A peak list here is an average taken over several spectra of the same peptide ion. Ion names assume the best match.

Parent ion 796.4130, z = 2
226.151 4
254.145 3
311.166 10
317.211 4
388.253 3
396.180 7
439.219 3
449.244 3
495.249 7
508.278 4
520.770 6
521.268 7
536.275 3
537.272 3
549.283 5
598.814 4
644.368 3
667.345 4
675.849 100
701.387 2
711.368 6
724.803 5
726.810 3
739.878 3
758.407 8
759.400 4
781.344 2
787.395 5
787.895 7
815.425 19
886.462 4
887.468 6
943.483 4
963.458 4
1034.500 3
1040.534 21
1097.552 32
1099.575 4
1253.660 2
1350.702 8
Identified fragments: 317.21 is y3, 388.25 is y4, 644.37 is y8, 701.39 is y9, 758.41 is y10, 815.43 is y11, 886.46 is y12, 943.48 is y13, 1040.53 is y14, 520.77 is y14^2, 1097.55 is y15, 549.28 is y15^2, 598.81 is y16^2, 1253.66 is y17, 1350.70 is y18, 675.85 is y18^2, 711.37 is y19^2, 739.88 is y20^2, 396.18 is b5, 495.25 is b6, 667.35 is y18-17^2, 787.40 is prec-18^2, 787.90 is prec-17^2, 254.15 is internal-PGV, 311.17 is internal-PGVG, 521.27 is y14^2 M+1, 759.40 is y10 M+1
Sequence: [+42.0106]-AGAPGVGPGAGGGGGAAAGLK (secure)
Molecular formula: C67H110N22O23; Calculated mass: 1590.8114 Da; Cleavages seen: 15 of 20; Residues whose order the peaks leave open: G14-A17, G19-K21

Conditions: Species sampled: Zea mays. Fragmentation = CID.